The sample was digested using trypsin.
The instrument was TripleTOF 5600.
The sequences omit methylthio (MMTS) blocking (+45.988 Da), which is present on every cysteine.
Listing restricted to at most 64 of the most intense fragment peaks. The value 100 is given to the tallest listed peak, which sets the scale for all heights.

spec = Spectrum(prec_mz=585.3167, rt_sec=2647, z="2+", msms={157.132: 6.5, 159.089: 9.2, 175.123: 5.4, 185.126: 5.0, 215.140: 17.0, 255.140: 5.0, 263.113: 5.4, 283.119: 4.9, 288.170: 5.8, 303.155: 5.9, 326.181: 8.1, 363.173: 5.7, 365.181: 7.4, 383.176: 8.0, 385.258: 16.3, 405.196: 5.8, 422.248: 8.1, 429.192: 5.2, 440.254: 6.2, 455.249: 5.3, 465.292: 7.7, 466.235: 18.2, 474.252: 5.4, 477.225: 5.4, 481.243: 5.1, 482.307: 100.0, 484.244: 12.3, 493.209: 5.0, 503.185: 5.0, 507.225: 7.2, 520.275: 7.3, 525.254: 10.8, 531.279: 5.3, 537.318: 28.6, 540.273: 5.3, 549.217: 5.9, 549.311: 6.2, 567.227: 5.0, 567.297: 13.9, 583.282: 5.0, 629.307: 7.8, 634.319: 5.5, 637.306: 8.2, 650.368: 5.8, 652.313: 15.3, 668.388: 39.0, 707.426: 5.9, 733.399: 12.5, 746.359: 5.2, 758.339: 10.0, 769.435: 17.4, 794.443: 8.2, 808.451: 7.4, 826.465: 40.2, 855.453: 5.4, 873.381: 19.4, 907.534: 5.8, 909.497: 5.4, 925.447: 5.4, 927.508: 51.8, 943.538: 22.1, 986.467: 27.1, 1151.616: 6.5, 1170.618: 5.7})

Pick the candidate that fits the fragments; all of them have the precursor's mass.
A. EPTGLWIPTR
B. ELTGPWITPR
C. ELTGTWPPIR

Selected: C, ELTGTWPPIR. How many b and y ions match? 1 for A, 3 for B and 6 for C.

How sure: 99%
Peak labels:
- 385.258: y3 +PIR
- 482.307: y4 +P
- 668.388: y5 +W
- 769.435: y6 +T
- 826.465: y7 +G
- 927.508: y8 +T
- 326.181: y5-NH3^2
- 808.451: y7-H2O
- 909.497: y8-H2O
- 455.249: y8-H2O^2
- 484.244: b5-H2O
- 215.140: a2